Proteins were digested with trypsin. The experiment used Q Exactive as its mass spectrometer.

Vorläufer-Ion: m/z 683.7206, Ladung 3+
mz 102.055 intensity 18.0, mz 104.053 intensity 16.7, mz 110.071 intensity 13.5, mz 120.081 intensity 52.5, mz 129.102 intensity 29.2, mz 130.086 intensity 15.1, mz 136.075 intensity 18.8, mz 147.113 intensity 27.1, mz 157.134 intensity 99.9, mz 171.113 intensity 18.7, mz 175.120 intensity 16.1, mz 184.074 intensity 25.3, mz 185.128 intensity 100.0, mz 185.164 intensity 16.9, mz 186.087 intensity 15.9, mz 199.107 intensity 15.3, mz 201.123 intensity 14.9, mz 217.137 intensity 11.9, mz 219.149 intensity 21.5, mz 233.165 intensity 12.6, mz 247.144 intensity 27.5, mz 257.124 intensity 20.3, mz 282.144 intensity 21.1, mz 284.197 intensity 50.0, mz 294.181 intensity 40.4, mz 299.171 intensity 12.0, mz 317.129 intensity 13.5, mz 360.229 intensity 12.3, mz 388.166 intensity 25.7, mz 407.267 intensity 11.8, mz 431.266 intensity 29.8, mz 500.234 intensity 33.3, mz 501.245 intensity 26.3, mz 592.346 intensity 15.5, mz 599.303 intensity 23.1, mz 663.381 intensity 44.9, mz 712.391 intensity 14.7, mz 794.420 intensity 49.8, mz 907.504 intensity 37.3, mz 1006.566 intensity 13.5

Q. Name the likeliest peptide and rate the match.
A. AIVFLPTTAEVIMANAIFK (confidence 99%)

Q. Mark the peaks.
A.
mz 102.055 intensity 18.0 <imm E>, mz 104.053 intensity 16.7 <imm M>, mz 110.071 intensity 13.5 <unassigned>, mz 120.081 intensity 52.5 <imm F>, mz 129.102 intensity 29.2 <y1-H2O>, mz 130.086 intensity 15.1 <y1-NH3>, mz 136.075 intensity 18.8 <unassigned>, mz 147.113 intensity 27.1 <y1>, mz 157.134 intensity 99.9 <a2>, mz 171.113 intensity 18.7 <internal-PT-CO>, mz 175.120 intensity 16.1 <unassigned>, mz 184.074 intensity 25.3 <unassigned>, mz 185.128 intensity 100.0 <b2>, mz 185.164 intensity 16.9 <unassigned>, mz 186.087 intensity 15.9 <internal-AN>, mz 199.107 intensity 15.3 <internal-PT>, mz 201.123 intensity 14.9 <unassigned>, mz 217.137 intensity 11.9 <unassigned>, mz 219.149 intensity 21.5 <internal-VF-CO>, mz 233.165 intensity 12.6 <unassigned>, mz 247.144 intensity 27.5 <internal-VF>, mz 257.124 intensity 20.3 <internal-ANA>, mz 282.144 intensity 21.1 <unassigned>, mz 284.197 intensity 50.0 <b3>, mz 294.181 intensity 40.4 <y2>, mz 299.171 intensity 12.0 <internal-NAI>, mz 317.129 intensity 13.5 <internal-MAN>, mz 360.229 intensity 12.3 <internal-IVF>, mz 388.166 intensity 25.7 <internal-MANA>, mz 407.267 intensity 11.8 <y3>, mz 431.266 intensity 29.8 <b4>, mz 500.234 intensity 33.3 <internal-PTTAE>, mz 501.245 intensity 26.3 <unassigned>, mz 592.346 intensity 15.5 <y5>, mz 599.303 intensity 23.1 <internal-PTTAEV>, mz 663.381 intensity 44.9 <y6>, mz 712.391 intensity 14.7 <unassigned>, mz 794.420 intensity 49.8 <y7>, mz 907.504 intensity 37.3 <y8>, mz 1006.566 intensity 13.5 <y9>

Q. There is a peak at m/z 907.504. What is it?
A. The peak at m/z 907.504 is the ion y8, which here means the last 8 residues (IMANAIFK), charge 1+.

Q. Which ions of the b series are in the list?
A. b2, b3 and b4.